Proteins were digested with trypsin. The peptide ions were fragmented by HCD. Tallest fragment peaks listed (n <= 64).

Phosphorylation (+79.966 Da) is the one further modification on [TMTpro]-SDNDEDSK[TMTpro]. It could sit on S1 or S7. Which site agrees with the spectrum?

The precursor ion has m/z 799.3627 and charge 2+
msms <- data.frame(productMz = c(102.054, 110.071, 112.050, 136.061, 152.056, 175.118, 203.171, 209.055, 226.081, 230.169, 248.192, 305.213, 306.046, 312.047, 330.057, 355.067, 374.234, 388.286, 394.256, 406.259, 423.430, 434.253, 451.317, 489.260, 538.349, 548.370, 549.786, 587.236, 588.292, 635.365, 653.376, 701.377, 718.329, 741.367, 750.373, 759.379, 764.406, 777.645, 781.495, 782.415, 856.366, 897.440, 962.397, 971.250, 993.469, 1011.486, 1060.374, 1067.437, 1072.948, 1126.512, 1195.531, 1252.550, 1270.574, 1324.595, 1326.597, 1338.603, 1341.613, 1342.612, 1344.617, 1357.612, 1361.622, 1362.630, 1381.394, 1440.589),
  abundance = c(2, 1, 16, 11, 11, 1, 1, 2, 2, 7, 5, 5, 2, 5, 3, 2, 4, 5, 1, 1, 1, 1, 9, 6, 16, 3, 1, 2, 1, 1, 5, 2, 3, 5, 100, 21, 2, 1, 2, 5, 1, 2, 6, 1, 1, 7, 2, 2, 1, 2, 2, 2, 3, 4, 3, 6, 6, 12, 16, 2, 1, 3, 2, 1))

When tested against y2 at 538.349, y3 at 653.376 and y6 at 1011.486, the placement at S1 holds and the placement at S7 does not. [TMTpro]-S[Phospho]DNDEDSK[TMTpro], with S1 as the site.

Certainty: 0.99
Ion assignments: 451.317 (y1); 538.349 (y2); 653.376 (y3); 782.415 (y4); 897.440 (y5); 1011.486 (y6); 1126.512 (y7); 587.236 (b2); 1060.374 (b6); 635.365 (y3-18); 764.406 (y4-18); 993.469 (y6-18); 489.260 (b2-98); 718.329 (b4-98); 962.397 (b6-98); 750.373 (precursor-98^2+); 102.054 (Imm-E); 305.213 (tag ion)